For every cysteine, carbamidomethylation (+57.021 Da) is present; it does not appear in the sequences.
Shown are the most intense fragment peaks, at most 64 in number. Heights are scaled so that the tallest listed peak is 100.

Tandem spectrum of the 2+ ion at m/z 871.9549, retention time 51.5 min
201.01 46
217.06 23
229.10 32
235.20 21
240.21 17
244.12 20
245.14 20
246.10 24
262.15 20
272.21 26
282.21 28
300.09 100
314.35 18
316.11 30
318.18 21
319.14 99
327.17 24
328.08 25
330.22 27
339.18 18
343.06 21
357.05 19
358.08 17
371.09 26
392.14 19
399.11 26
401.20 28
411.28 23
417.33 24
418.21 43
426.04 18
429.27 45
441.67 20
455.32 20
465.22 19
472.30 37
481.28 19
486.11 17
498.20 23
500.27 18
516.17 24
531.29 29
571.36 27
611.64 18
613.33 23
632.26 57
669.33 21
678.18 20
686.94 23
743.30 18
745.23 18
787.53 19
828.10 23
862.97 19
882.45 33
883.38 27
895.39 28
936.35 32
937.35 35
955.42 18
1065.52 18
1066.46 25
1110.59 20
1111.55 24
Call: GIEAFDDLHITLVGDK [high, 99%]
Mods: none; Molecular formula: C78H123N19O26; Theoretical neutral mass: 1741.8887 Da; Precursor mass error: +3.8 ppm; Intensity explained: 38%; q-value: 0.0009; Source protein: Phosphate acyltransferase (plsX, P71018); Location: 24-39; Species: Bacillus subtilis; Stretches of unproven order: G1-E3, D7-L8, H9-I10, D15-K16
Annotated peaks: b3 at 300.09, y3 at 319.14, y6 at 632.26, y4 at 418.21, y8 at 882.45, y5 at 531.29, y4-NH3 at 401.20, a3 at 272.21, b4 at 371.09, b10 at 1111.55, y11 2+ at 613.33, y12 2+ at 686.94, a4 at 343.06, y8 2+ at 441.67, y2-H2O at 244.12, y2 at 262.15, y10 at 1110.59, p-H2O 2+ at 862.97, b5-H2O at 500.27

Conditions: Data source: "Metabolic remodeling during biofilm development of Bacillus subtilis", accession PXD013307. Organism of origin: Bacillus subtilis subsp. subtilis NCIB 3610 = ATCC 6051 = DSM 10. Conditions of this sample: strain: NCIB 3610; material: pellicle biofilm cells; time: 28 h. Digest: trypsin. The spectra were recorded with HCD fragmentation. Expect fragment mass errors of up to 0.5 m/z.